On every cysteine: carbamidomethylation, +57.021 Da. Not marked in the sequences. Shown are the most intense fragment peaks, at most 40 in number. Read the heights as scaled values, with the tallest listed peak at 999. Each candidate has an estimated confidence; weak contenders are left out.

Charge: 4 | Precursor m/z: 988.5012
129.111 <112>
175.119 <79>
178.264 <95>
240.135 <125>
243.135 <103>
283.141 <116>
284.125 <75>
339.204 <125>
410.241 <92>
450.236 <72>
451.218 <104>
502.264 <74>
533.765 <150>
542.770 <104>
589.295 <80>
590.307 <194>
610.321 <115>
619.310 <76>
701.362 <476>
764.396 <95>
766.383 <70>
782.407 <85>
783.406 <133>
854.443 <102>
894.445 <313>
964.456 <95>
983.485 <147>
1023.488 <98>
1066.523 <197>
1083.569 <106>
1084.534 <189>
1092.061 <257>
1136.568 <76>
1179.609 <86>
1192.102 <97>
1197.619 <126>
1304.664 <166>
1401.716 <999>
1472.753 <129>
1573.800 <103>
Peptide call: QPLEPAFAETLQATAAEPAAVAAETAPPALEPAHSPTER
Probability: 0.90
Modifications: none; Precursor error: +1.5 ppm; Intensity explained: 78%; Cleavages seen: 18 of 38; From protein: Hypothetical conserved protein (RHE_CH01810, Q2K983); Taxon: Rhizobium etli
Peak annotations:
  175.119 y1+
  240.135 int. PAA
  243.135 int. LE
  339.204 b3+
  410.241 int. PAAVA
  450.236 b4-H2O+
  451.218 b4-NH3+
  502.264 y4+
  589.295 y5+
  619.310 b6-NH3+
  701.362 y13++
  766.383 b7-NH3+
  783.406 b7+
  854.443 b8+
  894.445 y8+
  983.485 b9+
  1023.488 y9+
  1066.523 b10-H2O+
  1084.534 b10+
  1092.061 y22++
  1136.568 y10+
  1179.609 b11-H2O+
  1192.102 y24++
  1197.619 b11+
  1304.664 y12+
  1401.716 y13+
  1472.753 y14+
  1573.800 y15+

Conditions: Origin (species): Rhizobium etli CFN 42. Experimental condition: strain: CFN42; material: free-living cells; setting: free-living culture; time: 6 h growth; medium: minimal medium with ammonium chloride and succinate. Digested with trypsin. Recorded with HCD fragmentation (instrument: LTQ).